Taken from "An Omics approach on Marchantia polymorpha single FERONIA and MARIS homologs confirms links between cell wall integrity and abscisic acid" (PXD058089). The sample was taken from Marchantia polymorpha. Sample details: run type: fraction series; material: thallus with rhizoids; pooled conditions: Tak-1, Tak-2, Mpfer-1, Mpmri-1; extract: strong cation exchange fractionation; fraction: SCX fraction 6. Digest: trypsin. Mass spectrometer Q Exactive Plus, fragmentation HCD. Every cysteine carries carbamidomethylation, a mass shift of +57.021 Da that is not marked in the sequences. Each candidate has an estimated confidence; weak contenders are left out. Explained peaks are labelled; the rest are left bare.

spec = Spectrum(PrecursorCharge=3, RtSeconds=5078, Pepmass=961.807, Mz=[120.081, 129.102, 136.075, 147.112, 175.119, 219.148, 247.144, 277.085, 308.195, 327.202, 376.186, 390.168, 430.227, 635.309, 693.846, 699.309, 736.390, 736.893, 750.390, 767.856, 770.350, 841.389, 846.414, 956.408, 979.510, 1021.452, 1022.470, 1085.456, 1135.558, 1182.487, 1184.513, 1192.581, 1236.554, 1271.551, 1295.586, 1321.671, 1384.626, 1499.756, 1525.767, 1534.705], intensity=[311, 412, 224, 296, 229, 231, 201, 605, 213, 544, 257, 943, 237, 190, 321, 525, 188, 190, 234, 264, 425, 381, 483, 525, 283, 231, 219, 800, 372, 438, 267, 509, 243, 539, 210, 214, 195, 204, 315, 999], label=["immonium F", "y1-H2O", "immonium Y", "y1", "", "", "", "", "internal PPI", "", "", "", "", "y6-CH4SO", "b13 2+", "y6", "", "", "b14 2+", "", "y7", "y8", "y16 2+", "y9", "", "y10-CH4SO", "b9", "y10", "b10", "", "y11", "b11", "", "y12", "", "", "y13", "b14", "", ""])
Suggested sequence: VKVDYDNSTLGPPILSVEDAAGM[Oxidation]NSFK
Estimated probability: 99%
Alternatives: -
Molecular formula: C126H199N31O44S
Bond coverage: 13 of 26
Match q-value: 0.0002
Source protein: FAD-binding PCMH-type domain-containing protein (MARPO_0013s0153, A0A2R6XIP6)
Protein's organism: Marchantia polymorpha